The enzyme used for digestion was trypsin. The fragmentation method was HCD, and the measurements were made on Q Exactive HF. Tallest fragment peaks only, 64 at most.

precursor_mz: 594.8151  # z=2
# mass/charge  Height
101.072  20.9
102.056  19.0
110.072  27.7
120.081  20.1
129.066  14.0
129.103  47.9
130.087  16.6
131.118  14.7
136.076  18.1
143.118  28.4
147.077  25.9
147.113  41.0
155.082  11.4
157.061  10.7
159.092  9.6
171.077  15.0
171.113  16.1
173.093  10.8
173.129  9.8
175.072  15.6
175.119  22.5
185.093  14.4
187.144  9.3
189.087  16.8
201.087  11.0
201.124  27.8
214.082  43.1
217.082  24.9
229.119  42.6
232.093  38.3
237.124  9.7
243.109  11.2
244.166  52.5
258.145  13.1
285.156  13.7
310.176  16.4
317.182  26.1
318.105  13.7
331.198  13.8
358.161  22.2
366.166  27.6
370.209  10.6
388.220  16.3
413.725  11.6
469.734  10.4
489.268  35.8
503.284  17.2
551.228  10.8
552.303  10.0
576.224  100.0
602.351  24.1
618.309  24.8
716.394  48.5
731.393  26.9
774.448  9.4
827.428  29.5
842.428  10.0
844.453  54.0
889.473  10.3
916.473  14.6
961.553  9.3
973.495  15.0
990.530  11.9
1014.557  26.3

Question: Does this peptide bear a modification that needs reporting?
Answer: No modification to report.

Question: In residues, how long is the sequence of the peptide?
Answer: The peptide has 12 residues.

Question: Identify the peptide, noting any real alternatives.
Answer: SSGLQNLTGSPK
Match probability: 0.99
Alternative assignments: none found

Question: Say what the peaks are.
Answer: 101.072 = imm Q; 129.103 = y1-H2O; 130.087 = y1-NH3; 147.077 = a2; 147.113 = y1; 157.061 = b2-H2O; 175.072 = b2; 214.082 = b3-H2O; 232.093 = b3; 244.166 = y2; 258.145 = internal SGL; 331.198 = y3; 370.209 = y4-H2O; 388.220 = y4; 413.725 = y8-H2O++; 489.268 = y5; 602.351 = y6; 716.394 = y7; 827.428 = y8-NH3; 844.453 = y8; 1014.557 = y10

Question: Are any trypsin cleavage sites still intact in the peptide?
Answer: No, none.

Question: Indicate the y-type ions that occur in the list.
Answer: y1, y2, y3, y4, y5, y6, y7, y8 and y10.

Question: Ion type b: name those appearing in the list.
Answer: b2 and b3.